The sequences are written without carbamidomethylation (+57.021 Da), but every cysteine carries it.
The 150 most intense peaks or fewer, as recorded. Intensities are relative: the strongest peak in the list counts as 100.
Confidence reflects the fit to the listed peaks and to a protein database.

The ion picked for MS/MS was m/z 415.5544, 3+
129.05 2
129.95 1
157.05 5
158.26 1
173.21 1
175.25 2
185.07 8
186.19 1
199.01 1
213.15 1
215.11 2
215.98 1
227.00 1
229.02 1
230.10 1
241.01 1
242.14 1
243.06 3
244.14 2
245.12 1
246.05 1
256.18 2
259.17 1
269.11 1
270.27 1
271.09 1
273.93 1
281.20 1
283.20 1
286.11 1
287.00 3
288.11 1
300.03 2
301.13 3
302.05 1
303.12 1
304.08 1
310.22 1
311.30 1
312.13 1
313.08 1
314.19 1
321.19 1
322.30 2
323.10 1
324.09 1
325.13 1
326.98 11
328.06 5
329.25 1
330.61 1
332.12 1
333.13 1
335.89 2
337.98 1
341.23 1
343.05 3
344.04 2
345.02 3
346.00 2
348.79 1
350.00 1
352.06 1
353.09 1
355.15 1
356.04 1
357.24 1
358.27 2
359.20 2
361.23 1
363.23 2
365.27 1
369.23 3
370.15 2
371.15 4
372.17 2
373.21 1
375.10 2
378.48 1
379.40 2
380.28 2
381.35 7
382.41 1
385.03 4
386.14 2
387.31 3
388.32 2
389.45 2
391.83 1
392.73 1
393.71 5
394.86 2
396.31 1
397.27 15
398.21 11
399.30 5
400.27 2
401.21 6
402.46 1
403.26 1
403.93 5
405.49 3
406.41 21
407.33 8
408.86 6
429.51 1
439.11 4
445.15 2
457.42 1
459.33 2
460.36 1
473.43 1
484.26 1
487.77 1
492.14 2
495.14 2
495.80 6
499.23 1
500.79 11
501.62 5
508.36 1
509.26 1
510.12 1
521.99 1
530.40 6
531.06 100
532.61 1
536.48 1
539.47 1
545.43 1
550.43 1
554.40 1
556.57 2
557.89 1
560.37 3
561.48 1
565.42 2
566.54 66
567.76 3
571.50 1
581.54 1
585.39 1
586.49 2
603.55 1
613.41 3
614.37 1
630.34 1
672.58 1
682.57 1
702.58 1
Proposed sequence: IAALDAENDGKK - 95%
Modified residues: none
Calculated monoisotopic mass: 1243.6408 Da
Protein match: Eukaryotic translation initiation factor 2-alpha kinase 3 (Eif2ak3, Q9Z2B5)
Residues: 111-122
Taxon: Mus musculus
Assigned peaks:
* 185.07 = b2
* 369.23 = b4
* 381.35 = y7^2
* 531.06 = y10^2
* 566.54 = y11^2

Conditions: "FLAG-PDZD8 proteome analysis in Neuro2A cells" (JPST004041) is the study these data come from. The sample is from Mus musculus. The study identifies proteins that associate with PDZD8 in mouse Neuro2A cells. FLAG-PDZD8 complexes were purified from cells stably expressing FLAG-PDZD8 or an empty control vector and analysed by shotgun proteomics; peptides found in the control were subtracted from those in the FLAG-PDZD8 pull-down. Sample conditions: strain: Neuro2A; material: cells; extract: anti-FLAG immunoprecipitate, SDS-PAGE. The sample was digested using trypsin. These spectra were measured on LTQ Orbitrap. Fragment m/z values are accurate only to about 0.5.